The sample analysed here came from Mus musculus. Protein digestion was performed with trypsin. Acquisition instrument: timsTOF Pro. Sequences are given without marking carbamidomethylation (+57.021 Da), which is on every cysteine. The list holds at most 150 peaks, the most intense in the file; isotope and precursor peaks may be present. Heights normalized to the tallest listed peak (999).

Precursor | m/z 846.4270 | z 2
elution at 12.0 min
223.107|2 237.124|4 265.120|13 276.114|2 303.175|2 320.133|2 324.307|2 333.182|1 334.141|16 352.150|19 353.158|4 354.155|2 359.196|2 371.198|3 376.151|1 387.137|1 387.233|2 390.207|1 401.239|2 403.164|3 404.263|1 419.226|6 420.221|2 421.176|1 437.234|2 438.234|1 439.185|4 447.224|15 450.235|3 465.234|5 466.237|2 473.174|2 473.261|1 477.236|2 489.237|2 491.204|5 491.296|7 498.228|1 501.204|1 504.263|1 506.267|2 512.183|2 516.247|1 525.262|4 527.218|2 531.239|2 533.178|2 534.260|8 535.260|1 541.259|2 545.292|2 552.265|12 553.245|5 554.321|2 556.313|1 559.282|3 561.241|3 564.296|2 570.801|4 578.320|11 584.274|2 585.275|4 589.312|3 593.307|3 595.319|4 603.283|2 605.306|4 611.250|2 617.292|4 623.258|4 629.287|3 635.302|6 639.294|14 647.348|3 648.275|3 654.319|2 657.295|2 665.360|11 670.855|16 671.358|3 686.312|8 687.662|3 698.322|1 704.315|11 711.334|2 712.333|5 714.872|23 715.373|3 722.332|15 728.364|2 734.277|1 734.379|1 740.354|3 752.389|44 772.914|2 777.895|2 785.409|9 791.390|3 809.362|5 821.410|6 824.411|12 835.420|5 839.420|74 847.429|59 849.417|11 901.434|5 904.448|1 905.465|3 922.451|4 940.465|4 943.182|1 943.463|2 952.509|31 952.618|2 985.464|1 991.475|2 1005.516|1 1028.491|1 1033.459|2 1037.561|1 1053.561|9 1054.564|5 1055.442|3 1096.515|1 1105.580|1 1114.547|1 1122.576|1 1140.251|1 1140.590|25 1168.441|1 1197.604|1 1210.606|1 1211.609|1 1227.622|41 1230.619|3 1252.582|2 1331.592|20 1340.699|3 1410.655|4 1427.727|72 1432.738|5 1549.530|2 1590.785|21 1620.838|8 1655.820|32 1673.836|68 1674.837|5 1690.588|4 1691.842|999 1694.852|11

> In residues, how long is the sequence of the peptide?
It has 16 residues.

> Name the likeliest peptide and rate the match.
TYSLSSTLSSSSSTRK
Probability: 0.99

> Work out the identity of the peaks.
237.124 a2, 265.120 b2, 334.141 b3-H2O, 352.150 b3, 387.233 y3-NH3, 404.263 y3, 420.221 y8++, 447.224 b4-H2O, 465.234 b4, 466.237 b4 iso1, 491.296 y4, 534.260 b5-H2O, 535.260 b5-H2O iso1, 552.265 b5, 570.801 y11++, 578.320 y5, 605.306 y12-H2O++, 639.294 b6, 647.348 y6-H2O, 665.360 y6, 670.855 y13++, 671.358 y13++ iso1, 722.332 b7-H2O, 734.379 y7-H2O, 740.354 b7, 752.389 y7, 821.410 y8-H2O, 835.420 b8-H2O, 839.420 y8, 922.451 b9-H2O, 940.465 b9, 952.509 y9, 1053.561 y10, 1054.564 y10 iso1, 1096.515 b11-H2O, 1114.547 b11, 1122.576 y11-H2O, 1140.590 y11, 1210.606 y12-NH3, 1211.609 y12-NH3 iso1, 1227.622 y12, 1340.699 y13, 1427.727 y14, 1590.785 y15, 1691.842 prec

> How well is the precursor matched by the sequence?
The m/z calculates to 846.4260, so the error is +1.2 ppm.